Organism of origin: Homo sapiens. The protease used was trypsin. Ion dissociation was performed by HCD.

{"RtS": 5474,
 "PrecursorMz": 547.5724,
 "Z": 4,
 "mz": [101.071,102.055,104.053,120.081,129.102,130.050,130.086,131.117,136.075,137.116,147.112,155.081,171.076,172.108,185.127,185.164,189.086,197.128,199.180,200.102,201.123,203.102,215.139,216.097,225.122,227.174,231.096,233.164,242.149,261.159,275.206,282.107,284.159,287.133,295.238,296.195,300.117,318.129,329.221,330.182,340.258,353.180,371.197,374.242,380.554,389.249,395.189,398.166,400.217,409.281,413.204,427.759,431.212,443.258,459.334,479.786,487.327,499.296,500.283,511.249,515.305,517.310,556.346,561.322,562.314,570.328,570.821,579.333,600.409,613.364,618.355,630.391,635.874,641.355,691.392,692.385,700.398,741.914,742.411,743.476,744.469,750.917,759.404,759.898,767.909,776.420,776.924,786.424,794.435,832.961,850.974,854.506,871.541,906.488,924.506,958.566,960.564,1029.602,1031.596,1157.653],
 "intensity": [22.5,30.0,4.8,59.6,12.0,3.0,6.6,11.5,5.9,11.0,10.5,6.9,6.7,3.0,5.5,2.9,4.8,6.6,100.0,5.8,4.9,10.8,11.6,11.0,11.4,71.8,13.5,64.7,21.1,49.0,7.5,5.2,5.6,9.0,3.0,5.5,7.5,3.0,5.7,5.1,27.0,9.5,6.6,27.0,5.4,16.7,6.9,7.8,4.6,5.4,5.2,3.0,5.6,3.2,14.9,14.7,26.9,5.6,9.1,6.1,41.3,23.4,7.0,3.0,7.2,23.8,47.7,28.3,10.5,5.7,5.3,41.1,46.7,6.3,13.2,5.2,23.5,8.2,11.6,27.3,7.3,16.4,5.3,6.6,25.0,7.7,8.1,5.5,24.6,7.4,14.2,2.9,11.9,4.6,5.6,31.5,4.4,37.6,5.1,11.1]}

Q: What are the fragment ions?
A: [(101.071, "immonium Q"), (102.055, "immonium E"), (120.081, "immonium F"), (129.102, "y1-H2O"), (130.086, "y1-NH3"), (147.112, "y1"), (171.076, "internal ST-H2O"), (172.108, "internal QA-CO"), (189.086, "internal ST"), (199.180, "a2"), (200.102, "internal QA"), (201.123, "internal LS"), (203.102, "internal TE-CO"), (216.097, "internal SQ"), (227.174, "b2"), (231.096, "internal TE"), (233.164, "internal LF-CO"), (242.149, "internal LQ"), (261.159, "internal LF"), (275.206, "y2"), (287.133, "internal QAS"), (300.117, "internal STE-H2O"), (318.129, "internal STE"), (340.258, "b3"), (374.242, "internal LLF"), (389.249, "y3"), (400.217, "internal LQAS"), (427.759, "y7-NH3^2+"), (431.212, "internal LSTE"), (459.334, "a4"), (479.786, "y8^2+"), (487.327, "b4"), (499.296, "y4-H2O"), (500.283, "y4-NH3"), (515.305, "y9^2+"), (517.310, "y4"), (570.328, "y10-H2O^2+"), (570.821, "y10-NH3^2+"), (579.333, "y10^2+"), (600.409, "b5"), (613.364, "y5-NH3"), (630.391, "y5"), (635.874, "y11^2+"), (691.392, "y12-H2O^2+"), (700.398, "y12^2+"), (741.914, "y13-H2O^2+"), (742.411, "y13-NH3^2+"), (743.476, "y6"), (750.917, "y13^2+"), (794.435, "y14^2+"), (850.974, "y15^2+"), (854.506, "y7-NH3"), (871.541, "y7"), (924.506, "y16^2+"), (958.566, "y8"), (1029.602, "y9"), (1157.653, "y10")]

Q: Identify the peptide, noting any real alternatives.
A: LLLFLSTELQASQILQNKK [very strong]

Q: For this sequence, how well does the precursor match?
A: Computed m/z 547.5741, giving -3.2 ppm error.

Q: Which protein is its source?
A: Protein FAM98B (FAM98B, Q52LJ0), residues 116 to 134.

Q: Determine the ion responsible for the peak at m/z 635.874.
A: The ion y11^2+ gives the peak at m/z 635.874; it corresponds to the last 11 residues (LQASQILQNKK), charge 2+.

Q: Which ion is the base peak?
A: You are looking at a2 at m/z 199.180, which corresponds to the first 2 residues (LL), charge 1+, minus CO.